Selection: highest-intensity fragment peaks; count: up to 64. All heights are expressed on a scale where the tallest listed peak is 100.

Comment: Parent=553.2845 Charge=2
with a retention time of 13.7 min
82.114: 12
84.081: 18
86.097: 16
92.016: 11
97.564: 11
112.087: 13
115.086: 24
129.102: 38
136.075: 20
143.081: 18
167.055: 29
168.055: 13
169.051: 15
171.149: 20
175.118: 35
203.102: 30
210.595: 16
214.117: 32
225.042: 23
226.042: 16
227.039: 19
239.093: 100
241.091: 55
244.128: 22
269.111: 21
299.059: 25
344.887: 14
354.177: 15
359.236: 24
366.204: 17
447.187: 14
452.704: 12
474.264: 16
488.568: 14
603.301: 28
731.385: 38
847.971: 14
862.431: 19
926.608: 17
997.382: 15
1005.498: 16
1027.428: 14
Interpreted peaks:
175.118	y1 +R
359.236	y3 +AL
474.264	y4 +D
603.301	y5 +E
731.385	y6 +K
366.204	y6 2+
862.431	y7 +M
143.081	b2 +AA
244.128	b3 +T
115.086	a2
84.081	immonium K-NH3
86.097	immonium L/I
112.087	immonium R-NH3
Candidates, best first:
1. AATMKEDALR [99%]
Modifications: none
Calculated mass: 1104.5597 Da
Mass error: -4.8 ppm
Bonds covered: 7 of 9
Protein match: Tetratricopeptide repeat protein (NITMOv2_0020, A0A0K2G6J2)
Protein's organism: Nitrospira moscoviensis
Measured neutral mass: 1104.554 Da
Order taken from the database: A8-L9

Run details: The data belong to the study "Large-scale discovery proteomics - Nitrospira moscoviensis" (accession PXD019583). The analysed material came from Nitrospira moscoviensis. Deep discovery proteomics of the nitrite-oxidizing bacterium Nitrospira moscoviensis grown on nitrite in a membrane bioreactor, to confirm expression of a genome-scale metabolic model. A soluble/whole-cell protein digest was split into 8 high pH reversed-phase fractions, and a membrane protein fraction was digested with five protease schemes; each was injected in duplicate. Experimental condition: run type: fraction series; strain: M-1; genome: NZ_CP011801.1; material: cells; medium: NOB mineral salts medium with nitrite; setting: membrane bioreactor, steady state; extract: soluble protein fraction, high pH reversed-phase fractionated; fraction: high pH fraction 1. Digest: trypsin. Acquisition was done on Q Exactive.